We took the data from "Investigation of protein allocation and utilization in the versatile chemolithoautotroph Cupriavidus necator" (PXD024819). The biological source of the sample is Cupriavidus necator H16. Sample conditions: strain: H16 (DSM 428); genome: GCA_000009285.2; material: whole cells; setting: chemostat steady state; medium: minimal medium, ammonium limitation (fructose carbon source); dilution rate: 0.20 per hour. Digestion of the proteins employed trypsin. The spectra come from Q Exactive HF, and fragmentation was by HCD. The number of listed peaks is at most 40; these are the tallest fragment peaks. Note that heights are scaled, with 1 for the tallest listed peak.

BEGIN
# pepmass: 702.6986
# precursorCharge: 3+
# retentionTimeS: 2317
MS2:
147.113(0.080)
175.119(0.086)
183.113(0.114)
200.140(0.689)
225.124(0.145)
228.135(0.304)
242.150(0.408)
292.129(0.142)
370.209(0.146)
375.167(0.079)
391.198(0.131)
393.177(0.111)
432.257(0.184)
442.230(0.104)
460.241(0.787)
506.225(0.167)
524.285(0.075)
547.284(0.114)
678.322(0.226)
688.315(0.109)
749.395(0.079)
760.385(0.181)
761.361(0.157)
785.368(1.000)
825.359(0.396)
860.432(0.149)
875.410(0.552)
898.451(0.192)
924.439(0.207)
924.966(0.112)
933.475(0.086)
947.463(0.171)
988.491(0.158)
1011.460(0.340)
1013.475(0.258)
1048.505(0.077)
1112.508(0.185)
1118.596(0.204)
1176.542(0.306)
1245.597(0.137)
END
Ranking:
- LQQIAGHIADALN[+0.9840]GSGVPTDK (probable)
PTMs: deamidation on N13 | Molecular formula: C90H148N26O32 | Theoretical neutral mass: 2105.0753 Da | Backbone bonds with an ion: 9 of 20 | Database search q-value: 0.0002 | Species: Cupriavidus necator | Order not fixed by the main ion series: L1-Q2, I4-I8, A9-D10, G14-V17, P18-D20
Peaks accounted for: y1 (147.113); b2-NH3 (225.124); b2 (242.150); b3 (370.209); y4-H2O (442.230); y4 (460.241); b10++ (524.285); y8 (760.385); y18-NH3++ (860.432); y9 (875.410); y10 (988.491); b11 (1118.596); y13 (1245.597)